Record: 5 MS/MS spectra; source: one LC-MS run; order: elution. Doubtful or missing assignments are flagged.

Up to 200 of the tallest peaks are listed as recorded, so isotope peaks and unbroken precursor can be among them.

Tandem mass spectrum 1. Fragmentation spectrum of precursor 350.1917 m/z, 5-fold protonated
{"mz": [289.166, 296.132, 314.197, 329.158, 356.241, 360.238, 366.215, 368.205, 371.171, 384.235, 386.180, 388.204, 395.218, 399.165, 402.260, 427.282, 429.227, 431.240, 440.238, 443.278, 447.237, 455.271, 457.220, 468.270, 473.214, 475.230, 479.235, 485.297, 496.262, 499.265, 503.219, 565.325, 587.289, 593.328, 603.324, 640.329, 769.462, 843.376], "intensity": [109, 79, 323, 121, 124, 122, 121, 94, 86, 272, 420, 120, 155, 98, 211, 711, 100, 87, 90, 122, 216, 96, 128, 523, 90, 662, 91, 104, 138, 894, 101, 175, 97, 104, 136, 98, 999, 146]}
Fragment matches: no ion series assigned
Best hit: no reliable match
Neutral mass: 1745.922 Da

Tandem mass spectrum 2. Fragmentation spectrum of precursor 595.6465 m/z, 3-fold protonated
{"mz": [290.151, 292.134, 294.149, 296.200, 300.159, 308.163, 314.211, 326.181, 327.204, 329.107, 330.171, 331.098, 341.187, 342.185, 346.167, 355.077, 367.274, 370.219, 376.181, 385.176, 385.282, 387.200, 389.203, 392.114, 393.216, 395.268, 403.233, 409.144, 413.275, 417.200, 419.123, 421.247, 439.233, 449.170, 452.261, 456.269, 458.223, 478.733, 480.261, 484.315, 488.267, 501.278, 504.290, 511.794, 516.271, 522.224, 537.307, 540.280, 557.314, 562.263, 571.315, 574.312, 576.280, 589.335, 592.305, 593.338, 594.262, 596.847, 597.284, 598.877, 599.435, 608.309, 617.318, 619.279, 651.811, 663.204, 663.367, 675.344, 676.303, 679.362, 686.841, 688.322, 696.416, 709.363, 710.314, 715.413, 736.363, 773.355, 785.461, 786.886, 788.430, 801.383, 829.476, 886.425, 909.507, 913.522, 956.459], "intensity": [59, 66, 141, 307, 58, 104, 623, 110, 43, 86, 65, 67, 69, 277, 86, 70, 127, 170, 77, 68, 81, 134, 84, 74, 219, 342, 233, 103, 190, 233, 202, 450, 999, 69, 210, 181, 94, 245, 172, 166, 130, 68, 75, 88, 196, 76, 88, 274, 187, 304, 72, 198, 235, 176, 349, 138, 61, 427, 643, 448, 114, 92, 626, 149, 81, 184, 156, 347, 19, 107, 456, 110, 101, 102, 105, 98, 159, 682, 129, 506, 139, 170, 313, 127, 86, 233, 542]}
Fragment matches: 342.185 (y3+ +SVH) | 439.233 (y4+ +P) | 540.280 (y5+ +T) | 956.459 (y9+) | 478.733 (y9++) | 686.841 (y13++) | 736.363 (y14++ +V) | 786.886 (y15++ +T) | 314.211 (b3+ +LVT) | 413.275 (b4+ +V) | 484.315 (b5+ +A) | 829.476 (b8+ +AHH) | 296.200 (b3-H2O+) | 395.268 (b4-H2O+) | 385.282 (a4+) | 346.167 (int. AHH) | 417.200 (int. AAHH)
Best hit: LVTVAAHHPGDFTPSVH, 90%
Elemental formula: C81H121N23O23 | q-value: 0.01 | Neutral mass: 1783.918 Da

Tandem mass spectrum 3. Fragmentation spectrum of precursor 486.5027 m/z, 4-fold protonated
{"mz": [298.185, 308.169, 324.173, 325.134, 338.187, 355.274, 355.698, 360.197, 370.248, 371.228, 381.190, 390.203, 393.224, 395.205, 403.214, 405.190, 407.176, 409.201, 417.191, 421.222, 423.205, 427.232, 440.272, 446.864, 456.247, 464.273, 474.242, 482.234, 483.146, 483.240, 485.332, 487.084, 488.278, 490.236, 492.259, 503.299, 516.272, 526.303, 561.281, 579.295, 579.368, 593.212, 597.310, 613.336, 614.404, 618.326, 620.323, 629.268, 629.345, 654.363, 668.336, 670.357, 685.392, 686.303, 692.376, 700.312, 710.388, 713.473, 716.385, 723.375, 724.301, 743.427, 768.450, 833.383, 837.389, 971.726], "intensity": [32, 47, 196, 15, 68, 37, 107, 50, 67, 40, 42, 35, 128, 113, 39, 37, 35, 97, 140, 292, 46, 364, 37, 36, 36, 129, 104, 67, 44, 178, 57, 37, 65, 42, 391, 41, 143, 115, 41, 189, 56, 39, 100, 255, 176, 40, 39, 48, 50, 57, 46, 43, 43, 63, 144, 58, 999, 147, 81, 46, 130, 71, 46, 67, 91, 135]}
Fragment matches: 427.232 (y4+) | 526.303 (y5+ +V) | 613.336 (y6+ +S) | 710.388 (y7+ +P) | 355.698 (y7++) | 371.228 (b4+) | 716.385 (b7+ +AHH) | 692.376 (y7-H2O+) | 395.205 (int. SVHA) | 421.222 (int. PSVH) | 492.259 (int. PSVHA) | 579.295 (int. PSVHAS)
Best hit: VTVAAHHPGDFTPSVHASL, 90%
Elemental formula: C87H131N25O26 | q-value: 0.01 | Neutral mass: 1941.982 Da

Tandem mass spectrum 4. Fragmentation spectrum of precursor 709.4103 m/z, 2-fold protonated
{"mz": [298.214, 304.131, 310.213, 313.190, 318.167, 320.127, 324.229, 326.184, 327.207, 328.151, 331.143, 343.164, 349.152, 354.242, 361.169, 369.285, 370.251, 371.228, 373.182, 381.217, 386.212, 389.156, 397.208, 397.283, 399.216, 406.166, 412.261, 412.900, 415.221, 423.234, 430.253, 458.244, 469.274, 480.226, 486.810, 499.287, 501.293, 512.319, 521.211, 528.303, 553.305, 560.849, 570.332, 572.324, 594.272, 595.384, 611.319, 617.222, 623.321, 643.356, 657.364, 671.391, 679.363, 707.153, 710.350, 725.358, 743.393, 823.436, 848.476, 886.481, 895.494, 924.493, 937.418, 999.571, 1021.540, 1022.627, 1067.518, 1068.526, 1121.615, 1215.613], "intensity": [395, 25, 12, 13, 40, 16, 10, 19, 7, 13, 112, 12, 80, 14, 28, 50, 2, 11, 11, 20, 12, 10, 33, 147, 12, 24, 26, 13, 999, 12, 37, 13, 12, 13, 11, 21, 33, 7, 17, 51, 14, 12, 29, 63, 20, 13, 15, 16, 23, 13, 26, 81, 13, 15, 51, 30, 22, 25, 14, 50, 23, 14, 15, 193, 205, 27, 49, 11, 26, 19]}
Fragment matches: 623.321 (y5+) | 823.436 (y7+ +LS) | 924.493 (y8+ +T) | 1021.540 (y9+ +P) | 298.214 (b3+ +AII) | 397.283 (b4+ +V) | 595.384 (b6+ +PT) | 310.213 (int. IVP)
Best hit: AIIVPTLSPSTRY, 90%
Elemental formula: C65H108N16O19 | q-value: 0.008 | Source protein: NADH dehydrogenase [ubiquinone] 1 alpha subcomplex subunit 3 (Cadr_000012181, A0A5N4DVI5) | Neutral mass: 1416.806 Da

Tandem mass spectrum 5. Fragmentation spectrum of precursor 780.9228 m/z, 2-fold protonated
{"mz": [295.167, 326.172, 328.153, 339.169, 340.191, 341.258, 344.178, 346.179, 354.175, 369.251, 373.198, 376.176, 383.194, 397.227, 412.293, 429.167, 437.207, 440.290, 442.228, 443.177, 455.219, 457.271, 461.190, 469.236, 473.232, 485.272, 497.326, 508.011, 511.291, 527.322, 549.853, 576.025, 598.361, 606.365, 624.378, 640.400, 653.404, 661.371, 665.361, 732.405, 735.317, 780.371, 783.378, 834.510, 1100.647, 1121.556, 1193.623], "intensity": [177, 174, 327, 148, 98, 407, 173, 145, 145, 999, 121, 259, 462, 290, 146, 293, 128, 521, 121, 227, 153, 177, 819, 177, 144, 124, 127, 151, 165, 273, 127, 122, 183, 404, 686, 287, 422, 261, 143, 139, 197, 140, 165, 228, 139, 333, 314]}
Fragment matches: 461.190 (y4+) | 1121.556 (y10+) | 369.251 (b4+) | 440.290 (b5+ +A) | 598.361 (b7+ +GT) | 1100.647 (b11+) | 443.177 (y4-H2O+) | 341.258 (a4+) | 412.293 (a5+) | 328.153 (int. PET)
Best hit: ALAIAGTLKFNPETD, 90%
Elemental formula: C70H113N17O23 | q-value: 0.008 | Neutral mass: 1559.831 Da

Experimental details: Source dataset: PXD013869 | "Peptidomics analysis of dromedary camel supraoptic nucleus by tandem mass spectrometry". The sample was prepared from Camelus dromedarius. Seasonal peptidomics of the dromedary camel supraoptic nucleus, part of a study linking hypothalamo-neurohypophyseal system adaptation to summer dehydration. Tissue extracts from summer (n=3) and winter (n=4) animals were pooled by season, fractionated by HPLC, and peptide-containing fractions were characterized by LC-MS/MS for qualitative comparison. Supraoptic nucleus extracted in aqueous 2,5-dihydroxybenzoic acid; extracts pooled by season, fractionated on C18 HPLC (HFBA) every 2 min; selected fractions analysed by nano-LC (PepMap C18, formic acid/acetonitrile) MS/MS on Bruker Impact HD with CaptiveSpray. Sample conditions: run type: fraction series; material: supraoptic nucleus; setting: winter; extract: aqueous 2,5-dihydroxybenzoic acid extract, C18 HPLC fraction. Keep in mind that nobody digested this sample with a protease before measuring it. Mass spectrometer used: impact HD.